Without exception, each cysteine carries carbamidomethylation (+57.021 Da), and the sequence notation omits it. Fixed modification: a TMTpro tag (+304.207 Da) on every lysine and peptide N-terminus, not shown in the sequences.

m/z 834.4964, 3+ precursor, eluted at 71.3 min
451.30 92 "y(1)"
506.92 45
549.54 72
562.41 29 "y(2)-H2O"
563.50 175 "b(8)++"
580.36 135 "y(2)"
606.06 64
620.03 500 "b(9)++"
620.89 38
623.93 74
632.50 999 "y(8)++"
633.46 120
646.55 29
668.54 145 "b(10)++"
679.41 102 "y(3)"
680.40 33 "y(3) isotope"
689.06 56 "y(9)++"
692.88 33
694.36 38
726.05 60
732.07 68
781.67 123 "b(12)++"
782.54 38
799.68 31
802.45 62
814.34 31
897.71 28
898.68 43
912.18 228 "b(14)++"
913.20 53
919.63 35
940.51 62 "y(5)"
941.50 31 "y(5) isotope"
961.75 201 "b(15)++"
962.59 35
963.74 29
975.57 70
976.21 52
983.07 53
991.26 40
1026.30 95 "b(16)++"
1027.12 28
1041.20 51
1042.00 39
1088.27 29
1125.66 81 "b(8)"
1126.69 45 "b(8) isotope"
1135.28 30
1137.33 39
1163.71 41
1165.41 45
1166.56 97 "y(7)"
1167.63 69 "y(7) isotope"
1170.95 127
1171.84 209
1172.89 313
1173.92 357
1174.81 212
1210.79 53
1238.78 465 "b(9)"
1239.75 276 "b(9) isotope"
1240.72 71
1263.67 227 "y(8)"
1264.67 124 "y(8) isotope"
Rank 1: VNRPALGILPPENFVEK
Confidence in the match: very high
Modified residues: only the fixed ones
Calculated monoisotopic mass: 2500.4663 Da
Matched intensity: 60%
Bonds covered: 7 of 16
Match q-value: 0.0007
Protein match: 4-aminobutyrate aminotransferase, mitochondrial (ABAT, P80404)
Measured neutral mass: 2500.467 Da

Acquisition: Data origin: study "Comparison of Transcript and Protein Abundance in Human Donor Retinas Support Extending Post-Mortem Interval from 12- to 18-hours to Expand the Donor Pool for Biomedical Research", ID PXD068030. Organism(s): Homo sapiens. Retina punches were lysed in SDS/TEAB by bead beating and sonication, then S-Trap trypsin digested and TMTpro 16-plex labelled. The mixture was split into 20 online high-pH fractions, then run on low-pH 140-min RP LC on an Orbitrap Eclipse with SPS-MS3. Conditions of this sample: material: retina (macular punch inferior to fovea); mixed in multiplex: post-mortem interval 12 h and 18 h, 7 donors; fraction: high pH fraction 31% acetonitrile. Protein cleavage by trypsin. Spectra from Orbitrap Eclipse, fragmentation method CID. The fragment scans are low resolution (about ±0.5 m/z).